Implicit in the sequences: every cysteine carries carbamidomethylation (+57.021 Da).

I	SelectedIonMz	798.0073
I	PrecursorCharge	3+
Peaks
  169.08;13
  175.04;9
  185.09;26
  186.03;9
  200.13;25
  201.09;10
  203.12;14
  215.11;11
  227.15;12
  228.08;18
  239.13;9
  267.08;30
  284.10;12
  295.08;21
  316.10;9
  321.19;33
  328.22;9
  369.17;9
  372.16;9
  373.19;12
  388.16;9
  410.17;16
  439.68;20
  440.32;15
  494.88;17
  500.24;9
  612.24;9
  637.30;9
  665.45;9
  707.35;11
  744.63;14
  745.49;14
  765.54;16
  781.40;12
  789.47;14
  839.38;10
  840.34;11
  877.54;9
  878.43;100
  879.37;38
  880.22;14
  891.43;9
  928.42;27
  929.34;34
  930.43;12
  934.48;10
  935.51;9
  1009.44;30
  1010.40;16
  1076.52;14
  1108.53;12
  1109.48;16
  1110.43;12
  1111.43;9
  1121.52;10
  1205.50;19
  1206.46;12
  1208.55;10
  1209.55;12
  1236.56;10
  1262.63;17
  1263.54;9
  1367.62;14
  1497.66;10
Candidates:
#1 M[Oxidation]FDYTDDPEGPVMPGSHSVER[Label:13C(6)15N(4)] [0.99]
Mods: oxidation on M1 and a heavy SILAC label on R21; Elemental formula: C95[13C]6H148N22[15N]4O37S2; Calculated mass: 2391.0023 Da; Mass error: -0.9 ppm; Intensity explained: 40%; Bond coverage: 11 of 20; Protein: Nuclear cap-binding protein subunit 1 (NCBP1, Q09161); Residues: 291-311; Protein's organism: Homo sapiens; Order not fixed by the main ion series: M1-F2, Y4-E9, G15-S16, S18-E20
Peak labels: 878.43 y8, 879.37 y8 isotope, 267.08 a2, 1009.44 y9, 185.09 y1, 295.08 b2, 439.68 y8^2, 1205.50 y11, 1262.63 y12, 1010.40 y9 isotope, 410.17 b3, 781.40 y7, 1206.46 y11 isotope, 1108.53 y10, 707.35 y6-NH3, 1263.54 y12 isotope, 637.30 y5, 500.24 y4

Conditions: Sample species: Homo sapiens. MS instrument: Orbitrap Fusion. MS2 resolution: low (0.5 m/z tolerance).